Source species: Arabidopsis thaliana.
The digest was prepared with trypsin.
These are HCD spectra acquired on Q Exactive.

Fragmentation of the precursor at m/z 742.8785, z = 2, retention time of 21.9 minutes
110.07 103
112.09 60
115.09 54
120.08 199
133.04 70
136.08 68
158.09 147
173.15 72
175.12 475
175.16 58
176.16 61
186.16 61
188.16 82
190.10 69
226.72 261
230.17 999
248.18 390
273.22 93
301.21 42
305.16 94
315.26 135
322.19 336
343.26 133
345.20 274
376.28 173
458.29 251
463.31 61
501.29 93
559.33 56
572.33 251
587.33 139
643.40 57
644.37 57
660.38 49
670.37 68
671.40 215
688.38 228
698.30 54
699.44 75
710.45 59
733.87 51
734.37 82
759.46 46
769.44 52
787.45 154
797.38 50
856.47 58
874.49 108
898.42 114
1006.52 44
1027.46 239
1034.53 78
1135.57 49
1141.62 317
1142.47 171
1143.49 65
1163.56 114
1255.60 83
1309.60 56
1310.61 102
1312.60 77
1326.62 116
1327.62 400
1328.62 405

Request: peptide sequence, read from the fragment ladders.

Precursor: m/z 742.8785; charge: 2+; neutral mass: 1483.742 Da.

For the y series, read from the C-terminus and start from water plus a proton (19.018):
y1 175.12: +156.10 = R
y2 322.19: +147.07 = F
y? 698.30: +376.11 = a gap (residues unknown)
y? 797.38: +99.08 = V
y? 898.42: +101.04 = T
y? 1027.46: +129.04 = E
Between the last y ion and the whole peptide (MH+): 457.29 = maybe D + L/I, or E + V, after taking off the terminal +229.16; order not shown

b-ion series, N-terminus onward, starting at 1.007 (a proton):
b1 343.26: +342.25 = L/I with the terminal +229.16
b2 458.29: +115.03 = D
b3 587.33: +129.04 = E
b4 688.38: +101.05 = T
b5 787.45: +99.07 = V
b6 874.49: +87.04 = S
b7 1034.53: +160.04 = C(+57.02)
b8 1163.56: +129.03 = E
Remaining mass between the last b ion and MH+ - H2O: 303.18 = maybe F + R; order not shown

Calculated mass 1483.718 Da; matched peptide [+229.1629]-LDETVSC[+57.0215]EFR. Note that the steps do not separate L from I.

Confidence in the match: almost certain
Fragment assignments:
* 112.09 = immonium R-NH3
* 120.08 = immonium F
* 133.04 = immonium C(cam)
* 158.09 = y1-NH3
* 175.12 = y1
* 230.17 = intact tag
* 305.16 = y2-NH3
* 315.26 = a1
* 322.19 = y2
* 343.26 = b1
* 458.29 = b2
* 559.33 = a3
* 587.33 = b3
* 660.38 = a4
* 670.37 = b4-H2O
* 688.38 = b4
* 698.30 = y5
* 733.87 = parent-H2O²⁺
* 734.37 = parent-H2O²⁺ 13C
* 759.46 = a5
* 769.44 = b5-H2O
* 787.45 = b5
* 797.38 = y6
* 856.47 = b6-H2O
* 874.49 = b6
* 898.42 = y7
* 1006.52 = a7
* 1027.46 = y8
* 1034.53 = b7
* 1135.57 = a8
* 1163.56 = b8